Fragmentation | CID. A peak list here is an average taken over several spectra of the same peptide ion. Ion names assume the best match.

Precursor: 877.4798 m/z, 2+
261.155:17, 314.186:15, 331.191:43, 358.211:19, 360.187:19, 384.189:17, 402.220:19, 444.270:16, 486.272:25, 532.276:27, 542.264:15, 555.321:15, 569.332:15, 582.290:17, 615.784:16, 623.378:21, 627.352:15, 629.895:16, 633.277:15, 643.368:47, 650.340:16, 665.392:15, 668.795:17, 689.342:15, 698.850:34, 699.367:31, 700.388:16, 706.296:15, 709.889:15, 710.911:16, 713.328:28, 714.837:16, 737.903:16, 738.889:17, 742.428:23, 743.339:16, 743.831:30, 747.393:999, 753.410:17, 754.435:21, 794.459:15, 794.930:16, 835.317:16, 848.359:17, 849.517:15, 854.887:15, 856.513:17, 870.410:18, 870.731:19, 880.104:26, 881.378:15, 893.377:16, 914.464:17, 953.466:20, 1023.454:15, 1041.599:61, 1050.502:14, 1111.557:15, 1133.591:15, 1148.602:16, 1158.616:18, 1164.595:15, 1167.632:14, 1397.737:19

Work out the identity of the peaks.
ion	m/z
b2+	261.155
y3+	331.191
b3+	358.211
y4+	444.270
y6-NH3+	569.332
y7+	643.368
y12++	650.340
y13++	698.850
b6+	713.328
y14-NH3++	738.889
y8+	742.428
y14++	747.393
b7-H2O+	881.378
y10+	1041.599
b9+	1111.557

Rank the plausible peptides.
LFPPEEWLVGAALPSK (confidence 99%)

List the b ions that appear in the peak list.
b2, b3, b6 and b9.

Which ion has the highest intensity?
m/z 747.393: y14++, the last 14 residues (PPEEWLVGAALPSK), charge 2+.

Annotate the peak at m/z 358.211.
The signal at m/z 358.211 corresponds to b3+, namely the first 3 residues (LFP), charge 1+.

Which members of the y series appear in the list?
y3, y4, y7, y8, y10, y12, y13 and y14.